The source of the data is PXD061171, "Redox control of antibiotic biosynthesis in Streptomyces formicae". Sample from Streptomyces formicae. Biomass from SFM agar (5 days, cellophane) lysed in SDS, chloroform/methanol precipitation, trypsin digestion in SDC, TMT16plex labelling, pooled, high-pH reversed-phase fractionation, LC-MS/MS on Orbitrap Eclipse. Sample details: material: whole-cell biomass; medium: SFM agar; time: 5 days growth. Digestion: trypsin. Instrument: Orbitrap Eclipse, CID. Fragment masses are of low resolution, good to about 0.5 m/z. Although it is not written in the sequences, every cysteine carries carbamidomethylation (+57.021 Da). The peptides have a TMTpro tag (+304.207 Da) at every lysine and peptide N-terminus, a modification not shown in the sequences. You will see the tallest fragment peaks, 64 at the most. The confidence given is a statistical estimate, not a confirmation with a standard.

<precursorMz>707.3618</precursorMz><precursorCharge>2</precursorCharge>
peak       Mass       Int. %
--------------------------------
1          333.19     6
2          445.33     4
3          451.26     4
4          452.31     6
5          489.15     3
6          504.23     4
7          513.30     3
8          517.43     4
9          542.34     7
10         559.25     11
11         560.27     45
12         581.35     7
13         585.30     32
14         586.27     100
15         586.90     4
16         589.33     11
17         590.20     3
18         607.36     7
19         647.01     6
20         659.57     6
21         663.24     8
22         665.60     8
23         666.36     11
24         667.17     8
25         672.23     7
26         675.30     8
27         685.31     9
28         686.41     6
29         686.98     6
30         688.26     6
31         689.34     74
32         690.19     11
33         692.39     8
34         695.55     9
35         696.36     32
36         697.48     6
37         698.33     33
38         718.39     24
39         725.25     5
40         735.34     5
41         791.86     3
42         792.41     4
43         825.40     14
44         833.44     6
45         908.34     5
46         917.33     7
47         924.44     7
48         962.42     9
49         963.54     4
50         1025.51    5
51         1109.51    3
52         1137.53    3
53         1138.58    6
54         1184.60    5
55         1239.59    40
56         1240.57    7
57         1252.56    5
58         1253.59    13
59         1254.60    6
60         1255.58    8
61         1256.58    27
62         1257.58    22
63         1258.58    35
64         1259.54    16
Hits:
1. FEDEVTVDR - very strong
Molecular formula: C55[13C]7H97N13[15N]2O22
Bonds covered: 7 of 8
Measured neutral mass: 1412.709 Da
Residues whose order the peaks leave open: V7-D8
Assigned peaks: 589.33: y5; 718.39: y6; 833.44: y7; 962.42: y8; 452.31: b1; 581.35: b2; 696.36: b3; 825.40: b4; 924.44: b5; 1025.51: b6; 1239.59: b8; 698.33: prec-H2O++; 590.20: y5 isotope; 697.48: b3 isotope; 963.54: y8 isotope; 1240.57: b8 isotope